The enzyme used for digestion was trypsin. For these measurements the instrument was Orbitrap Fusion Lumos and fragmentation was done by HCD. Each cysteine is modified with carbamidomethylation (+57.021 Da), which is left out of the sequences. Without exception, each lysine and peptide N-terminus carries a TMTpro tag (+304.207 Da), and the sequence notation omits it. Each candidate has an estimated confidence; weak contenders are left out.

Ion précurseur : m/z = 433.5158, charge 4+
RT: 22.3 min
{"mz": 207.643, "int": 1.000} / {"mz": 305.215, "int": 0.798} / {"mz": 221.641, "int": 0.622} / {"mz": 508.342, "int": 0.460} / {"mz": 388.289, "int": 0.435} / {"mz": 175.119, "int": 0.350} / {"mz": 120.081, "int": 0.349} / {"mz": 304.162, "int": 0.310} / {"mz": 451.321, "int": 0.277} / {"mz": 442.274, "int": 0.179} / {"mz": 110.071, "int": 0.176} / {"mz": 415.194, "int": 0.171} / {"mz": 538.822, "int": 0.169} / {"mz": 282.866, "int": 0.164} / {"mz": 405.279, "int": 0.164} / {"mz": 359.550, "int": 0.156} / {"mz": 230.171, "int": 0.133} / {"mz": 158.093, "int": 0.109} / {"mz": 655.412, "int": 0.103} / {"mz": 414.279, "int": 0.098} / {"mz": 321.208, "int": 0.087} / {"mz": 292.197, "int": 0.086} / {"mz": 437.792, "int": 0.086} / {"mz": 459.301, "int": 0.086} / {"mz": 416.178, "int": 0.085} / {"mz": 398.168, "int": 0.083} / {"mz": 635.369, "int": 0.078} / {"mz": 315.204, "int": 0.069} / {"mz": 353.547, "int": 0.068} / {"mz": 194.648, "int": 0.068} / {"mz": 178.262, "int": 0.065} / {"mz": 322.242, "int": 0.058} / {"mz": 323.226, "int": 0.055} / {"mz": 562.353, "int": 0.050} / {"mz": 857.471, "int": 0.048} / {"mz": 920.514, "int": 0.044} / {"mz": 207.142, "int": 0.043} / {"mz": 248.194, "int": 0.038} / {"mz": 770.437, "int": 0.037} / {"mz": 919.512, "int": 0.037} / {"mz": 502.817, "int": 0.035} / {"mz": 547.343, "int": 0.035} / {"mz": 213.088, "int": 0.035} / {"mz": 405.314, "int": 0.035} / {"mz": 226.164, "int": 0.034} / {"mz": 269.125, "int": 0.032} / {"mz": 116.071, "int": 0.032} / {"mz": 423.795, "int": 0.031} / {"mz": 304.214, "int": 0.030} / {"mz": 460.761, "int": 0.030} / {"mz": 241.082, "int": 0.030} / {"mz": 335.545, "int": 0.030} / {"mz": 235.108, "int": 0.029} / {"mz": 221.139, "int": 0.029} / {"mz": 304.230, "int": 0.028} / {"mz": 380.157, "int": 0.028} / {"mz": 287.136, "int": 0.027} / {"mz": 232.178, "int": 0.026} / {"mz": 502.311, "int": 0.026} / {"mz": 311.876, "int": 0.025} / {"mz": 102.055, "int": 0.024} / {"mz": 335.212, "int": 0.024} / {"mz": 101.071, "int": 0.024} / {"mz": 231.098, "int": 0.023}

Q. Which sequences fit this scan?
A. HKSDFGK - 0.99

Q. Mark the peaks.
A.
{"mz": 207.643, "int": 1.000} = ? / {"mz": 305.215, "int": 0.798} = tag ion / {"mz": 221.641, "int": 0.622} = b1++ / {"mz": 508.342, "int": 0.460} = y2 / {"mz": 388.289, "int": 0.435} = ? / {"mz": 175.119, "int": 0.350} = ? / {"mz": 120.081, "int": 0.349} = imm(F) / {"mz": 304.162, "int": 0.310} = ? / {"mz": 451.321, "int": 0.277} = y1 / {"mz": 442.274, "int": 0.179} = b1 / {"mz": 110.071, "int": 0.176} = imm(H) / {"mz": 415.194, "int": 0.171} = ? / {"mz": 538.822, "int": 0.169} = b4++ / {"mz": 282.866, "int": 0.164} = ? / {"mz": 405.279, "int": 0.164} = ? / {"mz": 359.550, "int": 0.156} = b4+++ / {"mz": 230.171, "int": 0.133} = ? / {"mz": 158.093, "int": 0.109} = ? / {"mz": 655.412, "int": 0.103} = y3 / {"mz": 414.279, "int": 0.098} = a1 / {"mz": 321.208, "int": 0.087} = b3+++ / {"mz": 292.197, "int": 0.086} = b2+++ / {"mz": 437.792, "int": 0.086} = b2++ / {"mz": 459.301, "int": 0.086} = ? / {"mz": 416.178, "int": 0.085} = ? / {"mz": 398.168, "int": 0.083} = ? / {"mz": 635.369, "int": 0.078} = internal KSD / {"mz": 315.204, "int": 0.069} = ? / {"mz": 353.547, "int": 0.068} = ? / {"mz": 194.648, "int": 0.068} = ? / {"mz": 178.262, "int": 0.065} = ? / {"mz": 322.242, "int": 0.058} = ? / {"mz": 323.226, "int": 0.055} = ? / {"mz": 562.353, "int": 0.050} = ? / {"mz": 857.471, "int": 0.048} = y5 / {"mz": 920.514, "int": 0.044} = ? / {"mz": 207.142, "int": 0.043} = ? / {"mz": 248.194, "int": 0.038} = ? / {"mz": 770.437, "int": 0.037} = y4 / {"mz": 919.512, "int": 0.037} = ? / {"mz": 502.817, "int": 0.035} = ? / {"mz": 547.343, "int": 0.035} = ? / {"mz": 213.088, "int": 0.035} = ? / {"mz": 405.314, "int": 0.035} = ? / {"mz": 226.164, "int": 0.034} = y1++ / {"mz": 269.125, "int": 0.032} = ? / {"mz": 116.071, "int": 0.032} = ? / {"mz": 423.795, "int": 0.031} = ? / {"mz": 304.214, "int": 0.030} = ? / {"mz": 460.761, "int": 0.030} = ? / {"mz": 241.082, "int": 0.030} = ? / {"mz": 335.545, "int": 0.030} = ? / {"mz": 235.108, "int": 0.029} = ? / {"mz": 221.139, "int": 0.029} = ? / {"mz": 304.230, "int": 0.028} = ? / {"mz": 380.157, "int": 0.028} = ? / {"mz": 287.136, "int": 0.027} = ? / {"mz": 232.178, "int": 0.026} = ? / {"mz": 502.311, "int": 0.026} = ? / {"mz": 311.876, "int": 0.025} = ? / {"mz": 102.055, "int": 0.024} = ? / {"mz": 335.212, "int": 0.024} = ? / {"mz": 101.071, "int": 0.024} = ? / {"mz": 231.098, "int": 0.023} = ?

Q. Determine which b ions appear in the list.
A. b1, b2, b3 and b4.

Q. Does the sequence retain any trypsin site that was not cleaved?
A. 1: after K2.

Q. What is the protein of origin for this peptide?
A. Calreticulin (Calr, P14211), residues 42 to 48.

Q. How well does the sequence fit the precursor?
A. m/z calculated: 433.5147. Resulting error: +2.5 ppm.